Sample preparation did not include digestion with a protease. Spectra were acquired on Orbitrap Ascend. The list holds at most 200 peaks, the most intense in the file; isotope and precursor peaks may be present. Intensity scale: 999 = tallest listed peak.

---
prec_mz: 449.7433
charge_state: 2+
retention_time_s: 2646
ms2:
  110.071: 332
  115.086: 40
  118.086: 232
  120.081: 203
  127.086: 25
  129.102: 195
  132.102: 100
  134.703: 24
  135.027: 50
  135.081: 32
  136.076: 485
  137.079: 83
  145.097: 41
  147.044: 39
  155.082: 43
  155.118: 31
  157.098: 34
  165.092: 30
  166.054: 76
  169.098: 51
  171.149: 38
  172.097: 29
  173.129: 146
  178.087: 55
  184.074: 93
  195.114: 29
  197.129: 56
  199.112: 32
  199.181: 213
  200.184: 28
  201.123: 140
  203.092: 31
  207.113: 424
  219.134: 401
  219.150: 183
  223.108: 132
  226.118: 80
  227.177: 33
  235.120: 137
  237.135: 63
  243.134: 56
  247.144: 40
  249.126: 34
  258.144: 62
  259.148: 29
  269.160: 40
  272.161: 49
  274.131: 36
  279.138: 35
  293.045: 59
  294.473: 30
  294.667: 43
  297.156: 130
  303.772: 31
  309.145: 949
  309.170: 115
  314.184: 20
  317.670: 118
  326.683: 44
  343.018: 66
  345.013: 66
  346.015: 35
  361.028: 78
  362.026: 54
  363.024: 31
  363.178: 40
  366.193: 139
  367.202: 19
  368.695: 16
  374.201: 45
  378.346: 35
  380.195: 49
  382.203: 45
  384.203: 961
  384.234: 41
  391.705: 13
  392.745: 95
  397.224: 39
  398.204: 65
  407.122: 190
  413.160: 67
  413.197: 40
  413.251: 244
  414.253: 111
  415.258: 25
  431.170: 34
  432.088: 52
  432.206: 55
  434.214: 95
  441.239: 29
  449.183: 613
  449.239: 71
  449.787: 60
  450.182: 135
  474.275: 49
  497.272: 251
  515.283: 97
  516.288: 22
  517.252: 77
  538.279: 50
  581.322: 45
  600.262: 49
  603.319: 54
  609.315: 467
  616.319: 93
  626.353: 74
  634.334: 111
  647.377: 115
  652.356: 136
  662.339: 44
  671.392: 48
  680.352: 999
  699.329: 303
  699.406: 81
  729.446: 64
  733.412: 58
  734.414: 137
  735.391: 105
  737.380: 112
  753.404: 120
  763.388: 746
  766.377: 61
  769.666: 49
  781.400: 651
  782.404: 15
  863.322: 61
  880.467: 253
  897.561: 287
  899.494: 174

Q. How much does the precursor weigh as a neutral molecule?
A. (m/z − 1.00728) × 2 = 897.472 Da.

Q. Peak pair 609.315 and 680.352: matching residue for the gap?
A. Gap of 71.037 observed, consistent with residue mass 71.037 for alanine (A).

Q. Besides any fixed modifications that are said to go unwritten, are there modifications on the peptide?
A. None.

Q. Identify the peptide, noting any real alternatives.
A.
#1 FVHPGAATV: confident

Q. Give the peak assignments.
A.
imm(H)	110.071
y1	118.086
imm(F)	120.081
int PG-CO	127.086
int PG	155.082
y2-H2O	201.123
y2	219.134
a2	219.150
int PGA	226.118
int HP	235.120
int VH	237.135
b2	247.144
y3-H2O	272.161
int PGAA	297.156
y7-H2O++	317.670
int HPGA	363.178
b3-H2O	366.193
y8-H2O++	367.202
b8-H2O++	382.203
b3	384.203
int PGAAT	398.204
y6-H2O	497.272
y6	515.283
y6 isotope	516.288
b5	538.279
a6	581.322
b6	609.315
y7-H2O	634.334
a7	652.356
b7-H2O	662.339
b7	680.352
a8	753.404
b8-H2O	763.388
b8	781.400
b8 isotope	782.404

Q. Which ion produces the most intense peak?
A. m/z 680.352 is labelled b7, which refers to the first 7 residues (FVHPGAA), charge 1+.

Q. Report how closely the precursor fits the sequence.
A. Since the calculated m/z is 449.7427, the error works out to +1.3 ppm.